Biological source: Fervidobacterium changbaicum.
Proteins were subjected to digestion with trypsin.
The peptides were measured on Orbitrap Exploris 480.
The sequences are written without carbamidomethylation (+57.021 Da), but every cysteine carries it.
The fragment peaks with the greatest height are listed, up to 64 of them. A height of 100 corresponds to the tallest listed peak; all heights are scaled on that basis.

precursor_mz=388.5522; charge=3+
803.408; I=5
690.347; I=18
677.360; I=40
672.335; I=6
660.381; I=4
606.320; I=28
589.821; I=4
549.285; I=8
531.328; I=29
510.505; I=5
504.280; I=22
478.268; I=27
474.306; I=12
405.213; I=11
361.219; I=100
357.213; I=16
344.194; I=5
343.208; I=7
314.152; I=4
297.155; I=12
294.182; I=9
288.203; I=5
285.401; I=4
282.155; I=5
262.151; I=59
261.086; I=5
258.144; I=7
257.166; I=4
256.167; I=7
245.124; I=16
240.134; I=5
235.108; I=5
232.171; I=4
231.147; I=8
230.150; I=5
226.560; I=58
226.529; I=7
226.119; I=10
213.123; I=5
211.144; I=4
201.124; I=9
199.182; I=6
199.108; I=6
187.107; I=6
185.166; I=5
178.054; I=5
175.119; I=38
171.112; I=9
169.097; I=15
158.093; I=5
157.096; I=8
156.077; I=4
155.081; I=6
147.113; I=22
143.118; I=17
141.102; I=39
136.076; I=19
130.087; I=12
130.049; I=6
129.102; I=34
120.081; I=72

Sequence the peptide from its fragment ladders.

For precursor m/z 388.5522 and charge 3+: neutral mass 1162.635 Da.

y ladder as read from the C-terminus, with water plus a proton (19.018) as the base:
y1 175.119: +156.101 = R
y2 262.151: +87.032 = S
y3 361.219: +99.068 = V
y4 474.306: +113.087 = L/I
y5 531.328: +57.022 = G
Step from the final y ion to the whole peptide (MH+): 632.31 = a gap that this step does not resolve

b series, N-terminal residue first, counted from a proton (1.007):
b2 258.144: +257.137 = a mass that would fit E + K, or R + T
b3 357.213: +99.069 = V
b4 504.280: +147.067 = F
b ion 690.347: +186.067 = a mass that would fit W, or A + D, or E + G

Across the two ladders, b 504.280 to the complement of y 531.328: 129.04 = E

That gives [257.137 Da]VFEGLVSR; these steps do not settle the rest. I and L are not distinguished.

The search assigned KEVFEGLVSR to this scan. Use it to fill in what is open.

- KE: calculated 257.138, observed 257.137
Total: 1162.635 Da calculated, 1162.635 Da from the precursor.

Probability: 99%
Marked peaks:
y1 175.119
y2 262.151
y3 361.219
y4 474.306
y5 531.328
b2 258.144
b3 357.213
b4 504.280
b6 690.347
y1-NH3 158.093
y2-NH3 245.124
y3-H2O 343.208
y3-NH3 344.194
b2-H2O 240.134
b6-H2O 672.335
a2 230.150
internal GL-CO 143.118
internal VS-H2O 169.097
internal GL 171.112
internal VS 187.107
immonium F 120.081